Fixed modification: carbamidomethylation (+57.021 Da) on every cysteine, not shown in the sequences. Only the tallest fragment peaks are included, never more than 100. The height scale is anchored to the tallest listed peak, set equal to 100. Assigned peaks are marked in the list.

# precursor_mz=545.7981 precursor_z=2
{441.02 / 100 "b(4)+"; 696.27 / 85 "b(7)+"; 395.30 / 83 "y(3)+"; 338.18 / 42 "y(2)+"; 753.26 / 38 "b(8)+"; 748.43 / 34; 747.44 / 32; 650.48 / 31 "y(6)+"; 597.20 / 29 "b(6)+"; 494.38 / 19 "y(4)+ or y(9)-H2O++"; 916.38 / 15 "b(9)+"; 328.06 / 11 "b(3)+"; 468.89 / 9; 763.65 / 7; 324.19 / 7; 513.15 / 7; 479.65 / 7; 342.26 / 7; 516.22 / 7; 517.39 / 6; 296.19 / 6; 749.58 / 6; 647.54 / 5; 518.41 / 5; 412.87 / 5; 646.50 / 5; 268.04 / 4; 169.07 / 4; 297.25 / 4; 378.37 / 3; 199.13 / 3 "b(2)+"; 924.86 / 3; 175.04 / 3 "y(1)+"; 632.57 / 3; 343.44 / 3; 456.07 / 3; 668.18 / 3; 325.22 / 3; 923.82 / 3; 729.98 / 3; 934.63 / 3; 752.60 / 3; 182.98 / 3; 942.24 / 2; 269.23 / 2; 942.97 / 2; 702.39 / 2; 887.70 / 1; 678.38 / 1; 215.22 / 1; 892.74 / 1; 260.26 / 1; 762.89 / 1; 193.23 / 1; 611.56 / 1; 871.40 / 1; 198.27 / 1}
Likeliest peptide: [Formyl]-GLELVGVGYR
Confidence in the match: 0.90
Not ruled out: none found
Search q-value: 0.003; Protein: Large ribosomal subunit protein uL6 (rplF, P46898); Location: 87-96; Protein's organism: Bacillus subtilis; Observed mass: 1089.582 Da; Order not shown by the fragments: G1-L2, V5-G6

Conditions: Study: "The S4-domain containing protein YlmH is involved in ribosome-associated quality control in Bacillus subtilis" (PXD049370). The sample originates from Bacillus subtilis subsp. subtilis str. 168. Sample details: strain: 168; material: cells; medium: LB; extract: anti-FLAG affinity pull-down, in-gel tryptic digest. The protein sample was treated with trypsin for digestion. Mass spectrometer used: Q Exactive Plus. The fragment scans are low resolution (about ±0.5 m/z).